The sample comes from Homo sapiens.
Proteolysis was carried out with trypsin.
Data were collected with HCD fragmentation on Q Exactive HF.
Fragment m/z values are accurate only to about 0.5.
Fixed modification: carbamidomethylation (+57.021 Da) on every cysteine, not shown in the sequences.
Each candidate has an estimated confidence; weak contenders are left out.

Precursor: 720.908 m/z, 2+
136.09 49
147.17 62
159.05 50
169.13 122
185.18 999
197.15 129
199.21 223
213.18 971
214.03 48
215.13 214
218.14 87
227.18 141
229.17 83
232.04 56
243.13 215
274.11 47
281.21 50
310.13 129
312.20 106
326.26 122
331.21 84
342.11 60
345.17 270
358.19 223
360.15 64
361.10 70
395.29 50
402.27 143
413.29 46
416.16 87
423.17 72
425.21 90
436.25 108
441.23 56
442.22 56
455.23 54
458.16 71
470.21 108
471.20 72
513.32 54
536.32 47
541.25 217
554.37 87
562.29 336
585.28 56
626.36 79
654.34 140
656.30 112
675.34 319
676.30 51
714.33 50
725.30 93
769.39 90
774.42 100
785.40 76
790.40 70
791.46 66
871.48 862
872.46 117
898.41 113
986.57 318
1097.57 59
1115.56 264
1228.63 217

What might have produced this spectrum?
VLLEDPVLCALAK (confidence 0.99)

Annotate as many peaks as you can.
147.17 -> y1+ | 185.18 -> a2+ | 213.18 -> b2+ | 218.14 -> y2+ | 326.26 -> b3+ | 331.21 -> y3+ | 402.27 -> y4+ | 436.25 -> y8++ | 455.23 -> b4+ | 562.29 -> y5+ | 675.34 -> y6+ | 676.30 -> y6+ iso1 | 774.42 -> y7+ | 871.48 -> y8+ | 872.46 -> y8+ iso1 | 986.57 -> y9+ | 1097.57 -> y10-H2O+ | 1115.56 -> y10+ | 1228.63 -> y11+

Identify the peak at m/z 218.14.
m/z 218.14 is assigned as y2+, that is, the last 2 residues (AK), charge 1+.

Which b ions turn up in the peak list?
b2, b3 and b4.